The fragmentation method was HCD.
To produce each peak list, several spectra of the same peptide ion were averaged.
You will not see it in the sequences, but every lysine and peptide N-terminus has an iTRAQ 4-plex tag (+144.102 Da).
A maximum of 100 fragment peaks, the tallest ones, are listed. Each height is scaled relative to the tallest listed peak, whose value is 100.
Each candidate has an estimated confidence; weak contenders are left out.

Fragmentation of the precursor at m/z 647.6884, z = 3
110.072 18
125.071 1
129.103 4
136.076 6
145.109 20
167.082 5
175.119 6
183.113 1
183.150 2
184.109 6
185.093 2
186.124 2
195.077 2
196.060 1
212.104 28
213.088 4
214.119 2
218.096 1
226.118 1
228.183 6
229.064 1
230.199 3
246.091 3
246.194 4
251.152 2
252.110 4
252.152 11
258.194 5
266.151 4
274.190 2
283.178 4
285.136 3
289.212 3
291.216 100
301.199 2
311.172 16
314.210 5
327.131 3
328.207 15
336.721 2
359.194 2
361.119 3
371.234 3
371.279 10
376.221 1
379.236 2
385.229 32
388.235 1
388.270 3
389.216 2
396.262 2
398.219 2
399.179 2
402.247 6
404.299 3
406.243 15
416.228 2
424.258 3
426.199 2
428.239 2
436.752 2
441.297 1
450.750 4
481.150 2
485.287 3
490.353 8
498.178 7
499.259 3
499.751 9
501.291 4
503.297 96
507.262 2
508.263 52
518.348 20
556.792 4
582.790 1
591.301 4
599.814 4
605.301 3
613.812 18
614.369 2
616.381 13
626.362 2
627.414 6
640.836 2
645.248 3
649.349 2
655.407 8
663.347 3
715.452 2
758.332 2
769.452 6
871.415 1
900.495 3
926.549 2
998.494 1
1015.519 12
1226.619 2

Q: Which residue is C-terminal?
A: Lysine [K].

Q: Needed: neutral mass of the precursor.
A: Neutral mass = 3 × (m/z − 1.00728) = 1940.043 Da.

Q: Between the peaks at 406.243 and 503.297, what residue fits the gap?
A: With a residue mass of 97.053, proline (P) matches the gap of 97.054.

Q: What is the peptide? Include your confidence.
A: ILFHNMDPNVIPDK
Probability correct: 99%

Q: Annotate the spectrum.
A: 291.22 [y1], 503.30 [y3], 508.26 [b7^2], 385.23 [b5^2], 212.10 [PN internal], 518.35 [b3], 145.11 [tag ion], 110.07 [imm H], 613.81 [b9^2], 311.17 [PNV internal], 406.24 [y2], 328.21 [b4^2], 616.38 [y4], 1015.52 [b7], 252.15 [y3^2], 371.28 [b2], 499.75 [b7-NH3^2], 655.41 [b4], 490.35 [a3], 498.18 [HNMD internal], 627.41 [a4], 769.45 [b5], 184.11 [PN-CO internal], 258.19 [b1], 450.75 [b6^2], 213.09 [DP internal], 252.11 [HN internal], 556.79 [b8^2], 327.13 [DPN internal], 663.35 [b10^2], 424.26 [PNVI internal], 246.09 [NM internal], 485.29 [y3-H2O], 230.20 [a1], 499.26 [b7-H2O^2], 285.14 [FH internal], 605.30 [b9-NH3^2], 900.50 [b6], 361.12 [NMD internal], 426.20 [DPNV internal], 715.45 [y5], 926.55 [y7], 186.12 [NV-CO internal], 214.12 [NV internal], 389.22 [y2-NH3], 185.09 [DP-CO internal], 1226.62 [b9], 274.19 [y1-NH3], 399.18 [FHN internal], 398.22 [LFH internal], 218.10 [NM-CO internal], 998.49 [b7-NH3], 376.22 [b5-H2O^2], 388.24 [y2-H2O]

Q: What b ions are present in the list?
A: b1, b2, b3, b4, b5, b6, b7, b8, b9 and b10.

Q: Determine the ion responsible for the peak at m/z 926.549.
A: m/z 926.549 is identified as y7, representing the last 7 residues (PNVIPDK), charge 1+.